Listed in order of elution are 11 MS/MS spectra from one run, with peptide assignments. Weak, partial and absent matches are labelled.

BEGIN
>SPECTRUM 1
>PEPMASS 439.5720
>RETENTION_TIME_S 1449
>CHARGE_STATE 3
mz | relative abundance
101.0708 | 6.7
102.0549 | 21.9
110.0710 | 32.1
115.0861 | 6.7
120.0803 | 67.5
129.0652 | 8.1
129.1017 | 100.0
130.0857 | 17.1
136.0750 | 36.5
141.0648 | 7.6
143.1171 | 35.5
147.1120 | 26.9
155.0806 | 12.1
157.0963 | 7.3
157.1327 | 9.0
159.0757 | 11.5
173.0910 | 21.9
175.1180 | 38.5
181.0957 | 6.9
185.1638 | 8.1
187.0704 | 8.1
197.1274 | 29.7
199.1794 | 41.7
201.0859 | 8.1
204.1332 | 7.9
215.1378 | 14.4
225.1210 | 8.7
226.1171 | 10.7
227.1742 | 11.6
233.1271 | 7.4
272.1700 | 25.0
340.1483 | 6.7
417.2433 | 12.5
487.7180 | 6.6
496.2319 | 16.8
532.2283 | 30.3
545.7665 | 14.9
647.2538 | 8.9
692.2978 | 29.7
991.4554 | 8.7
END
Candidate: LLVGNKC(+57.02)DLER
Confidence: 0.99
Modifications: carbamidomethylation on C7; Error: +1.8 ppm; Protein match: Uncharacterized protein (PTTT1_LOCUS54501, A0A8J9TFV6); Taxon: Phaeodactylum tricornutum
Peaks accounted for: Imm-E (102.0549), y1 (175.1180), a2 (199.1794), b2 (227.1742), y3 (417.2433), y8-NH3²⁺ (487.7180), y8²⁺ (496.2319), y9²⁺ (545.7665), y5 (692.2978), y8 (991.4554)

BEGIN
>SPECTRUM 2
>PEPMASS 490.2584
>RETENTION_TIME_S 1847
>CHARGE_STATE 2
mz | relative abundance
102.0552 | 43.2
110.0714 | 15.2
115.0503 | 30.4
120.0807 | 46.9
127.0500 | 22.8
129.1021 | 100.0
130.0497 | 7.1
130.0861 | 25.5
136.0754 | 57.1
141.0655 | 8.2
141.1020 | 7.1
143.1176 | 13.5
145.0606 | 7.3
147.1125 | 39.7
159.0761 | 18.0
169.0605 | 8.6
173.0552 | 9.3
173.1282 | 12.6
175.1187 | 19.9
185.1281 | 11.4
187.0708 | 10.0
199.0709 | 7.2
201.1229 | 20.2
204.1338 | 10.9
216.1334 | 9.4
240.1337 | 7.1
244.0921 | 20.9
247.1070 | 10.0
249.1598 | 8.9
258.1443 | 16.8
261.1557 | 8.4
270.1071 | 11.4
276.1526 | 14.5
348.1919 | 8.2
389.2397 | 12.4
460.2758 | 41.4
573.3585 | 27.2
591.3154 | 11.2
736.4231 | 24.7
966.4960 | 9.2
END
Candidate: GGEYIALEK
Confidence: 0.99
Modifications: none; Error: +0.0 ppm
Peaks accounted for: Imm-E (102.0552), b2 (115.0503), y1-H2O (129.1021), y1-NH3 (130.0861), Imm-Y (136.0754), y1 (147.1125), b3 (244.0921), y2-H2O (258.1443), y2 (276.1526), int. YIA (348.1919), y3 (389.2397), y4 (460.2758), y5 (573.3585), y6 (736.4231)

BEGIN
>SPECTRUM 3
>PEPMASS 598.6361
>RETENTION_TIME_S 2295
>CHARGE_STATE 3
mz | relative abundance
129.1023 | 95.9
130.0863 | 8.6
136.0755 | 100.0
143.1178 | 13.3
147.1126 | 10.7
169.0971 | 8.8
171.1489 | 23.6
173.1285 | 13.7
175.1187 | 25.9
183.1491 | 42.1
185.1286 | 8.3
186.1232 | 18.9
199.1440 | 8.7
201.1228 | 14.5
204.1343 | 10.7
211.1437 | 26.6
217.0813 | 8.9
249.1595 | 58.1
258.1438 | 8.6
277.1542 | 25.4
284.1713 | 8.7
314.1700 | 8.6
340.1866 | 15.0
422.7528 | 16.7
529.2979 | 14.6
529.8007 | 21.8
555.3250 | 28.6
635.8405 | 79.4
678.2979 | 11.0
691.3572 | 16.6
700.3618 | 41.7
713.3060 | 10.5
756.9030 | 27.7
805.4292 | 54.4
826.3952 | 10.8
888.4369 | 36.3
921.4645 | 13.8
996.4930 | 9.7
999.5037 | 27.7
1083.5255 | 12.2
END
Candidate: YLIATSEQPIC(+57.02)AYHK
Confidence: 0.90
Modifications: carbamidomethylation on C11; Error: +2.6 ppm; Protein match: serine--tRNA ligase (PTTT1_LOCUS16383, A0A8J9TAC3); Taxon: Phaeodactylum tricornutum
Peaks accounted for: y1-H2O (129.1023), y1-NH3 (130.0863), Imm-Y (136.0755), y1 (147.1126), a2 (249.1595), b2 (277.1542), y2 (284.1713), y5 (678.2979), y7 (888.4369)

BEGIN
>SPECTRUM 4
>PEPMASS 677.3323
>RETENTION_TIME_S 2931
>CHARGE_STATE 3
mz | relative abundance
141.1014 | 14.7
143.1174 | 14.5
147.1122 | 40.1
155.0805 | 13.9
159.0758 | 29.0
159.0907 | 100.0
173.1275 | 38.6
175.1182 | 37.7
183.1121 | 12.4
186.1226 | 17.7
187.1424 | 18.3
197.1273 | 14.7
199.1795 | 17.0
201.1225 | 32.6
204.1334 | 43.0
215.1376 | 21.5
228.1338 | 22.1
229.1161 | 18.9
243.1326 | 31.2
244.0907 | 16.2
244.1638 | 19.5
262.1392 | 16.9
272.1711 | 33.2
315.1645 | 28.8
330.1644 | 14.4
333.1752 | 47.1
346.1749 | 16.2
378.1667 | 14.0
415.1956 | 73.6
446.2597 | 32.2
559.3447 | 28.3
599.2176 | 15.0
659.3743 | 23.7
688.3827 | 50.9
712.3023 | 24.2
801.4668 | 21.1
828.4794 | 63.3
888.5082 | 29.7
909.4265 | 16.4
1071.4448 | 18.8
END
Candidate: AGDMSHISTGGGASLELLEGK
Confidence: 0.99
Modifications: none; Error: -1.7 ppm; Protein match: Phosphoglycerate kinase (PGK1, Q9M7P7); Taxon: Phaeodactylum tricornutum
Peaks accounted for: y1 (147.1122), y2-H2O (186.1226), y2 (204.1334), b3 (244.0907), y3-H2O (315.1645), int. SLE (330.1644), y3 (333.1752), y4 (446.2597), y5 (559.3447), b6 (599.2176), y6 (688.3827), b7 (712.3023), y7 (801.4668), y8 (888.5082), b12 (1071.4448)

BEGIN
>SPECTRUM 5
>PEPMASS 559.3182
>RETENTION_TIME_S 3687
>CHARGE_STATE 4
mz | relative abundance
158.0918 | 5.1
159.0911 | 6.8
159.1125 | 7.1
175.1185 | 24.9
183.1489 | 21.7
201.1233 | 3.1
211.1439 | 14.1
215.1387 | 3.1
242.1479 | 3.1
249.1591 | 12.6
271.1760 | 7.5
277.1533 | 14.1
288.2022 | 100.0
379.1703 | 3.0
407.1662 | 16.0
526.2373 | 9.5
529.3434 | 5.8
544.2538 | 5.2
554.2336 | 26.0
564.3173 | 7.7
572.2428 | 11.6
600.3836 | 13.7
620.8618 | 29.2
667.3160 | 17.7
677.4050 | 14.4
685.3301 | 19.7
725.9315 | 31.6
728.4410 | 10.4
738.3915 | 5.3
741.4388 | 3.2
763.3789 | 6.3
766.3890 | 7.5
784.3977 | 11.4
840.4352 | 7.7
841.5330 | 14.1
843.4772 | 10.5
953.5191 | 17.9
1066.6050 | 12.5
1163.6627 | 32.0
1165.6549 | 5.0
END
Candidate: EGTHFLVPIIQRPVIMDIR
Confidence: 0.50
Not ruled out: EGTHFIVPIIQRPVIMDIR [0.50]
Peaks accounted for (top candidate): y1-NH3 (158.0918), y1 (175.1185), int. PI-CO (183.1489), int. PI (211.1439), int. IQ (242.1479), y2-NH3 (271.1760), y2 (288.2022), b4-H2O (407.1662), a5 (544.2538), b5-H2O (554.2336), y9²⁺ (564.3173), b5 (572.2428), y10²⁺ (620.8618), b6-H2O (667.3160), y11²⁺ (677.4050), b6 (685.3301), y12²⁺ (725.9315), b7-H2O (766.3890), b7 (784.3977), y7 (843.4772)

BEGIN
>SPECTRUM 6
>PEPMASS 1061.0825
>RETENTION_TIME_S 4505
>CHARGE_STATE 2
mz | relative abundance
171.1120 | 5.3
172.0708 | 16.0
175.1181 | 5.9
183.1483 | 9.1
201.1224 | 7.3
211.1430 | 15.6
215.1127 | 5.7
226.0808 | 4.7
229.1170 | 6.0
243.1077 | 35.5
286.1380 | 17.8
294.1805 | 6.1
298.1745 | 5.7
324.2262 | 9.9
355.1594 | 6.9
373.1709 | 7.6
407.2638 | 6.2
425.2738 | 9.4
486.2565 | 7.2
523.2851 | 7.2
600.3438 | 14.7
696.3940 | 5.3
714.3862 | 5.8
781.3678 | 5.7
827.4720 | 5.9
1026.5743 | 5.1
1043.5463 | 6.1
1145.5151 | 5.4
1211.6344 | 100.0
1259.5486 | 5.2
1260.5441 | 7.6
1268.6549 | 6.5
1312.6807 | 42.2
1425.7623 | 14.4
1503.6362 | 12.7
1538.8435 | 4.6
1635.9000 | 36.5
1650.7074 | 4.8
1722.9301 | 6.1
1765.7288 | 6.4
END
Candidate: GLDLSPLLTPASELNPSAGIR
Confidence: 0.99
Modifications: none; Error: +1.3 ppm; Protein match: glutamate synthase (ferredoxin) (GltX, B7GAZ5); Taxon: Phaeodactylum tricornutum
Peaks accounted for: b2 (171.1120), y1 (175.1181), int. PL-CO (183.1483), int. LS (201.1224), int. PL (211.1430), int. LD (229.1170), b3 (286.1380), int. LSP (298.1745), int. PLL (324.2262), int. PLLT (425.2738), b5 (486.2565), y6 (600.3438), b7 (696.3940), y7 (714.3862), y8 (827.4720), y10 (1043.5463), y12 (1211.6344), y13 (1312.6807), y14 (1425.7623), y15 (1538.8435), y16 (1635.9000), y17 (1722.9301)

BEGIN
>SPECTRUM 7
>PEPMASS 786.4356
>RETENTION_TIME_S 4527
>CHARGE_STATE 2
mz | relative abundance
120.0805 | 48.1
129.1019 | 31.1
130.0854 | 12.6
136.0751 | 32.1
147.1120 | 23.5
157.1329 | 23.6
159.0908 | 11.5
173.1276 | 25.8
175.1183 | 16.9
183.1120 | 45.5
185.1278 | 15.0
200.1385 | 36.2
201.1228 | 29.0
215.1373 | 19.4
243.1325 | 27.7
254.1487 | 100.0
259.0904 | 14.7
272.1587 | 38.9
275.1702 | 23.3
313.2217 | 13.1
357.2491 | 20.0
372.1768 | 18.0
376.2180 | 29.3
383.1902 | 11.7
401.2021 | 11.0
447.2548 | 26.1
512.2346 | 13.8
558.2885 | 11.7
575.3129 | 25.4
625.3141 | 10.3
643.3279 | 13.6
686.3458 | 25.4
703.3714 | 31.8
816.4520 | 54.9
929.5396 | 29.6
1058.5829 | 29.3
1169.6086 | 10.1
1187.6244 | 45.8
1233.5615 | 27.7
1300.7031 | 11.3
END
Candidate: LSAIEELLQQATGAK
Confidence: 0.99
Modifications: none; Error: +0.0 ppm; Protein match: SET domain-containing protein (PHATRDRAFT_43311, B7FRU2); Taxon: Phaeodactylum tricornutum
Peaks accounted for: y1-H2O (129.1019), y1-NH3 (130.0854), y1 (147.1120), int. AI-CO (157.1329), a2 (173.1276), b2-H2O (183.1120), int. AI (185.1278), y2-H2O (200.1385), b2 (201.1228), int. IE-CO (215.1373), int. IE (243.1325), b3-H2O (254.1487), int. EE (259.0904), b3 (272.1587), y3 (275.1702), int. IEE (372.1768), y4 (376.2180), int. SAIE (401.2021), y5 (447.2548), y6-NH3 (558.2885), y6 (575.3129), b6-H2O (625.3141), b6 (643.3279), y7-NH3 (686.3458), y7 (703.3714), y8 (816.4520), y9 (929.5396), y10 (1058.5829), y11-H2O (1169.6086), y11 (1187.6244), y12 (1300.7031)

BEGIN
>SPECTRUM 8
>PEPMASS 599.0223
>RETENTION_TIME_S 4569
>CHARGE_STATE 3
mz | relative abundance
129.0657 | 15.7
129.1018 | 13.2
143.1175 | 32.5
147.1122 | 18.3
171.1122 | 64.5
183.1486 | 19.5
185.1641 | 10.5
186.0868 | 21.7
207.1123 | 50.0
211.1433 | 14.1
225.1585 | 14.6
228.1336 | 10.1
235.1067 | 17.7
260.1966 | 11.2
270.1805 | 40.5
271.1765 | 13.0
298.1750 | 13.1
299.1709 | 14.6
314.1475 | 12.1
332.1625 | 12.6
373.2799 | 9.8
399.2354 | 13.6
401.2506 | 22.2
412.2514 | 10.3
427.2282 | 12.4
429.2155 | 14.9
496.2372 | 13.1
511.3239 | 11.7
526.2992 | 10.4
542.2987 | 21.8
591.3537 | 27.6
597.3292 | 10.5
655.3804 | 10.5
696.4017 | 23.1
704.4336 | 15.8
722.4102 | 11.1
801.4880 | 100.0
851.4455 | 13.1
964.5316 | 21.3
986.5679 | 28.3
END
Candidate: VAVLGAAGGIGQPLSMLLK
Confidence: 0.99
Modifications: none; Error: +0.7 ppm; Protein match: malate dehydrogenase (PTTT1_LOCUS33337, A0A8J9S8V5); Taxon: Phaeodactylum tricornutum
Peaks accounted for: int. GA (129.0657), y1-H2O (129.1018), a2 (143.1175), y1 (147.1122), b2 (171.1122), int. PL-CO (183.1486), int. GQ (186.0868), int. PL (211.1433), int. GGI (228.1336), y2 (260.1966), b3 (270.1805), int. PLS (298.1750), int. IGQ (299.1709), int. LSM (332.1625), y3 (373.2799), y7²⁺ (401.2506), int. PLSM (429.2155), b6 (511.3239), int. PLSML (542.2987), y5 (591.3537), int. PLSMLL (655.3804), b9 (696.4017), y6 (704.4336), y7 (801.4880), y9 (986.5679)
Likely also present: SFLELLSFDK, 2+, precursor 599.82. Ions: b2 (235.1067), y4 (496.2372), y6 (722.4102), y7 (851.4455), y8 (964.5316)

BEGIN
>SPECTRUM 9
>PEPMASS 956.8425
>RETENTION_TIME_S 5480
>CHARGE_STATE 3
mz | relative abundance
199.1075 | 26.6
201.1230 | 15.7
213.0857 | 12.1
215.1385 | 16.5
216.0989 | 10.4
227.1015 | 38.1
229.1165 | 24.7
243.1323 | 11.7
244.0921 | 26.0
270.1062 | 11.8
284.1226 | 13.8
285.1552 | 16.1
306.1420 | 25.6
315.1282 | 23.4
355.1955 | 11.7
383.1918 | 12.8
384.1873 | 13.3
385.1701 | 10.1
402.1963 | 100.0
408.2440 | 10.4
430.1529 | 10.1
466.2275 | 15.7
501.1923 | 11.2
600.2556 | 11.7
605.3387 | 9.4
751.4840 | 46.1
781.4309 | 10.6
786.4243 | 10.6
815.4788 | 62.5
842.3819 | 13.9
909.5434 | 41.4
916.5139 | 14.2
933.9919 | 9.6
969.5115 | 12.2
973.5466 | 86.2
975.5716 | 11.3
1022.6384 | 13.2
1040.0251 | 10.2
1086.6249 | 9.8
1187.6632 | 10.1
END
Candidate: NEADAVEIISGLSPDGLTLGTPIAM(+15.99)LVR
Confidence: 0.90
Modifications: oxidation on M25; Error: +3.7 ppm; Protein match: Chorismate synthase (PTTT1_LOCUS28382, A0A8J9X4I6); Taxon: Phaeodactylum tricornutum
Peaks accounted for: a2 (216.0989), b2 (244.0921), int. PDG (270.1062), b3 (315.1282), int. GLSP (355.1955), int. PDGL (383.1918), y7²⁺ (408.2440), b4 (430.1529), b5 (501.1923), b6 (600.2556), y5 (605.3387), y7 (815.4788), b8 (842.3819), y9-CH4SO (909.5434), y8 (916.5139), y9 (973.5466), y10 (1086.6249), y11 (1187.6632)

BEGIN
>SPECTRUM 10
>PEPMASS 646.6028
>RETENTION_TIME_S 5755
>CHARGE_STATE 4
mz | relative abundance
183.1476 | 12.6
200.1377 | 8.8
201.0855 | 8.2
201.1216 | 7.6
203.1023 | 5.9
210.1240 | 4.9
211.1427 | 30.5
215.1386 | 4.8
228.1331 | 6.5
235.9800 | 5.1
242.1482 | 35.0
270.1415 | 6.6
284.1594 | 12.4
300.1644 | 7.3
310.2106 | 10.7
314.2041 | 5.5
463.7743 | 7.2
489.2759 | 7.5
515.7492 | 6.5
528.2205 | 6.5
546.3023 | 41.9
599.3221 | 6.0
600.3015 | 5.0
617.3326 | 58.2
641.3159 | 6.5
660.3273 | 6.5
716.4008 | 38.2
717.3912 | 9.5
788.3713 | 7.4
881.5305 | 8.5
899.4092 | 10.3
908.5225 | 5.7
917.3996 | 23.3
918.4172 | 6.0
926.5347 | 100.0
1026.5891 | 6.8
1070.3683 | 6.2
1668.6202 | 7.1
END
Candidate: TTVEDIEELSSLLQVPLVAGTVNR
Confidence: 0.90
Modifications: none; Error: +0.7 ppm; Protein match: Eukaryotic translation initiation factor 6 (EIF6, B7FP24); Taxon: Phaeodactylum tricornutum
Peaks accounted for: int. PL-CO (183.1476), int. QV-CO (200.1377), int. TV (201.1216), b2 (203.1023), int. PL (211.1427), int. QV (228.1331), int. LQ (242.1482), b3-H2O (284.1594), y6-H2O²⁺ (300.1644), int. VPL (310.2106), int. SLL (314.2041), y9²⁺ (463.7743), y4 (489.2759), b5-H2O (528.2205), y5 (546.3023), y6-H2O (599.3221), y6-NH3 (600.3015), y6 (617.3326), b6-H2O (641.3159), y7 (716.4008), b7 (788.3713), b8-H2O (899.4092), y9-H2O (908.5225), b8 (917.3996), y9 (926.5347)

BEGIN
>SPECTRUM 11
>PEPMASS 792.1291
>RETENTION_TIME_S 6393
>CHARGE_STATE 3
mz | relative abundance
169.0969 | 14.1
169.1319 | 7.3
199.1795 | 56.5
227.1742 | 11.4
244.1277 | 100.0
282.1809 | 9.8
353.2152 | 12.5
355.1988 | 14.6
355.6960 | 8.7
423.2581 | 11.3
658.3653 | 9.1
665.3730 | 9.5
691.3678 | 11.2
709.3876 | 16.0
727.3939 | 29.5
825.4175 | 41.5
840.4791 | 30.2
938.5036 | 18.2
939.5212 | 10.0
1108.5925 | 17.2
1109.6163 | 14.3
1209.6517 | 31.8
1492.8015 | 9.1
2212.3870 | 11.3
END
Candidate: IIPAIATTTALVTGLIC(+57.02)LELYK
Confidence: 0.90
Modifications: carbamidomethylation on C17; Error: +2.6 ppm; Protein match: E1 ubiquitin-activating enzyme (hUba1, B7G3Z1); Taxon: Phaeodactylum tricornutum
Peaks accounted for: a2 (199.1795), b2 (227.1742), int. IPA (282.1809), int. PAIA (353.2152), y3 (423.2581), y6 (825.4175), y7 (938.5036), y9 (1108.5925), y10 (1209.6517)

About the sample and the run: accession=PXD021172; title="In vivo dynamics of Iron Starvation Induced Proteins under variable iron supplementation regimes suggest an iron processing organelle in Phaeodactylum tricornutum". Sample organism: Phaeodactylum tricornutum. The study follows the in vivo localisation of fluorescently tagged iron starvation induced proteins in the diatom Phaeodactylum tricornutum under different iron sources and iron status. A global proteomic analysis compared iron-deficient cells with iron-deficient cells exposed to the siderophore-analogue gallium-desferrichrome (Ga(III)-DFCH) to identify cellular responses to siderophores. Cells grown in Mf medium, then 3 days iron-deficient ± 1 µM Ga(III)-DFCH; sonication with digitonin, acetone precipitation, trypsin digestion, ZipTip desalting; nanoLC C18 50 cm, 2 h gradient, Q Exactive Plus, HCD Top20 DDA. Recorded for this sample: material: cells. Digestion of the proteins employed trypsin. Acquired on Q Exactive Plus.